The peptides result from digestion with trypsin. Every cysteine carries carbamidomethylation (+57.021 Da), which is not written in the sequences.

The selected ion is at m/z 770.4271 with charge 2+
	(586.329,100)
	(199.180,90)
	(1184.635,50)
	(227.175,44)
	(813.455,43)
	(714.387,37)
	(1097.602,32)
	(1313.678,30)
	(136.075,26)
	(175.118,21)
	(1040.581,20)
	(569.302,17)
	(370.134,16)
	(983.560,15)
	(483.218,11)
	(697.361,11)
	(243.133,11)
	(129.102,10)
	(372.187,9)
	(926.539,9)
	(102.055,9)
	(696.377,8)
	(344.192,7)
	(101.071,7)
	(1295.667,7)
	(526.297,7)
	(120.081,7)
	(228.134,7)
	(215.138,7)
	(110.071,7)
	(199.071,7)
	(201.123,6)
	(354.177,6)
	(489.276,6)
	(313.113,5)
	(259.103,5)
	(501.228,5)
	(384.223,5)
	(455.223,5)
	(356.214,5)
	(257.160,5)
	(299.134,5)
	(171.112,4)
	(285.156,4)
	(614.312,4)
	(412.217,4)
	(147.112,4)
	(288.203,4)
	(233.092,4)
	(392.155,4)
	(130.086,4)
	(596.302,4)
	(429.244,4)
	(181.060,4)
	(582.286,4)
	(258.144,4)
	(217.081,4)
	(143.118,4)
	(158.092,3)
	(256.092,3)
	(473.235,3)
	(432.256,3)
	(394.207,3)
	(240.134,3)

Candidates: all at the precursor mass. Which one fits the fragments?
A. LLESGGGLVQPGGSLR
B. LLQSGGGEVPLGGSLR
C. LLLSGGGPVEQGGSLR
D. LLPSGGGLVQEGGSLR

The answer is A. Matched ions (b and y): 16 for A, 6 for B, 6 for C and 6 for D.

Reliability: secure
Marked peaks: {"586.329": "y6", "199.180": "a2", "1184.635": "y13", "227.175": "b2", "813.455": "y8", "714.387": "y7", "1097.602": "y12", "1313.678": "y14", "175.118": "y1", "1040.581": "y11", "569.302": "y6-NH3", "983.560": "y10", "697.361": "y7-NH3", "243.133": "int LE", "926.539": "y9", "102.055": "immonium E", "696.377": "y7-H2O", "101.071": "immonium Q", "1295.667": "y14-H2O", "228.134": "int VQ", "215.138": "int LE-CO", "199.071": "int ES-H2O", "201.123": "int SL", "489.276": "y5", "259.103": "int SGGG", "356.214": "b3", "299.134": "int PGGS", "171.112": "int GL", "285.156": "int GGGL", "614.312": "b7", "412.217": "int PGGSL", "288.203": "y2", "596.302": "b7-H2O", "258.144": "int GSL", "217.081": "int ES", "143.118": "int GL-CO", "158.092": "y1-NH3", "432.256": "y4", "240.134": "int GSL-H2O"}